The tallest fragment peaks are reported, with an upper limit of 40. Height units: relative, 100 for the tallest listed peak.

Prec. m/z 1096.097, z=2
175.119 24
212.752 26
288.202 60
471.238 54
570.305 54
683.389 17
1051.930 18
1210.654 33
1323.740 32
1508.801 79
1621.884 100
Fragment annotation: 175.119: y1, 288.202: y2, 471.238: b4, 570.305: b5, 683.389: b6, 1210.654: y12, 1323.740: y13, 1508.801: y16, 1621.884: y17
Match: GLYHVLGGAISPIAGIGPDDLR (highly likely)
Modified residues: none
Calculated monoisotopic mass: 2190.1797 Da
Explained intensity: 91%
Bond coverage: 7 of 21
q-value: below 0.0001
Observed mass: 2190.179 Da
Stretches of unproven order: G1-H4, G7-A9, S11-D20

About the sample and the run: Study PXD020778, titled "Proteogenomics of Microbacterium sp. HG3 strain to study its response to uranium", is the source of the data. The sample was taken from Microbacterium sp. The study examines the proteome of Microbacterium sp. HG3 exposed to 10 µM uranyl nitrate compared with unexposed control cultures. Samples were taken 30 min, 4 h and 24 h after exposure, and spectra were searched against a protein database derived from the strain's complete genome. Experimental condition: strain: HG3. The digest was prepared with trypsin. The mass spectrometer was Q Exactive HF.